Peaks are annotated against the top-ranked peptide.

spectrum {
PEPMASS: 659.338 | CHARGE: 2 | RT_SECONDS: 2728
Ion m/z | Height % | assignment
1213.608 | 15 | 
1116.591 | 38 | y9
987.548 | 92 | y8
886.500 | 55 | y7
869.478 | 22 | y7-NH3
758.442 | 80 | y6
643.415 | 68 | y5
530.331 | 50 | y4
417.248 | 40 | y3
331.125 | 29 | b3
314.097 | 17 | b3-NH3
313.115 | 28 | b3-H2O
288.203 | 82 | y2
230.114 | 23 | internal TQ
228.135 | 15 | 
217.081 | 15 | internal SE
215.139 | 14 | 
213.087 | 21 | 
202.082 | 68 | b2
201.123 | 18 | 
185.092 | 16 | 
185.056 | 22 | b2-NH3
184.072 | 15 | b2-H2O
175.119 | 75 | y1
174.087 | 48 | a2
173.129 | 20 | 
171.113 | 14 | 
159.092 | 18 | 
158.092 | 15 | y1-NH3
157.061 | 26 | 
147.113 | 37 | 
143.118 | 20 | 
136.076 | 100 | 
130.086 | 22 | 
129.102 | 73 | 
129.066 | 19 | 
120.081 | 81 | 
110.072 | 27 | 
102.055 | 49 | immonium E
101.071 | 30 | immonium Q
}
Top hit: NSETQDLLEIR [99%]
Formula: C54H92N16O22 | Calculated mass: 1316.6572 Da | Matched intensity: 63% | Backbone bonds with an ion: 9 of 10 | Source protein: EG:8D8.1 protein (fs(1)N, O76904) | Protein's organism: Drosophila melanogaster | Residues whose order the peaks leave open: N1-S2

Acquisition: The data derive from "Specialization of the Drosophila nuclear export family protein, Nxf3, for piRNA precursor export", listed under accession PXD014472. organism=Drosophila melanogaster. Sample details: strain: w1118; material: ovary; genotype: wild type (control); time: 3-5 days old; treatment: Nxf3 immunoprecipitation; extract: anti-Nxf3 immunoprecipitate, on-bead trypsin digest. Protein cleavage by trypsin. Run on Q Exactive HF, fragmented with HCD.